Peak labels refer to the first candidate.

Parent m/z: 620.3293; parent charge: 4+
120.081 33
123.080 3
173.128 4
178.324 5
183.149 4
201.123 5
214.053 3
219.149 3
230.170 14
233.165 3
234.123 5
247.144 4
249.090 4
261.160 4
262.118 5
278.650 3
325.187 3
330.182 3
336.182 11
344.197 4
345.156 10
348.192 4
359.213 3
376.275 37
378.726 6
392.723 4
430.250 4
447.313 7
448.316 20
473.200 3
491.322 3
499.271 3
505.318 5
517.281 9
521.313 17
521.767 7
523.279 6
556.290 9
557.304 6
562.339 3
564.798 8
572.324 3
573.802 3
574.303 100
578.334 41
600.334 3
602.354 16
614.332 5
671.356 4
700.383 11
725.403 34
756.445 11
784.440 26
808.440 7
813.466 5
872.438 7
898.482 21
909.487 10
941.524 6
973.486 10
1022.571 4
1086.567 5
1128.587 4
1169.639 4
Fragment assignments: [(120.081, "imm(F)"), (173.128, "int(TV-CO)"), (201.123, "int(TV)"), (219.149, "int(VF-CO)"), (230.170, "whole tag"), (233.165, "int(FL-CO)"), (234.123, "int(NF-CO)"), (247.144, "int(VF)"), (261.160, "int(FL)"), (262.118, "int(NF)"), (325.187, "int(PIN)"), (330.182, "int(FTV-H2O)"), (348.192, "int(FTV)"), (359.213, "b1"), (376.275, "y1"), (430.250, "b2"), (499.271, "b3-H2O"), (505.318, "y2"), (517.281, "b3"), (556.290, "b4-H2O"), (562.339, "y3"), (574.303, "b4"), (671.356, "b5"), (756.445, "a6"), (784.440, "b6"), (872.438, "y5"), (898.482, "b7"), (973.486, "y6"), (1086.567, "y7"), (1128.587, "b9-H2O")]
Candidates, best first:
#1 (tmt)-EASGPINFTVFLTM(diox)FGEK(tmt), probability 90%
Formula: C108[13C]8H178N22[15N]2O33S; Calculated monoisotopic mass: 2477.2918 Da; Mass error: -1.5 ppm; Share of listed intensity explained: 55%; Cleavages seen: 13 of 17; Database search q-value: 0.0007

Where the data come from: Sample organism: Mus musculus. Sample details: strain: C57BL/6J; material: quadriceps muscle; extract: TiO2 phosphopeptide enrichment (acetyl-lysine flow-through); sex: female; mixed groups: young, aged, aged + Corylin, pooled reference. For digestion, trypsin was used. The instrument was Orbitrap Fusion Lumos.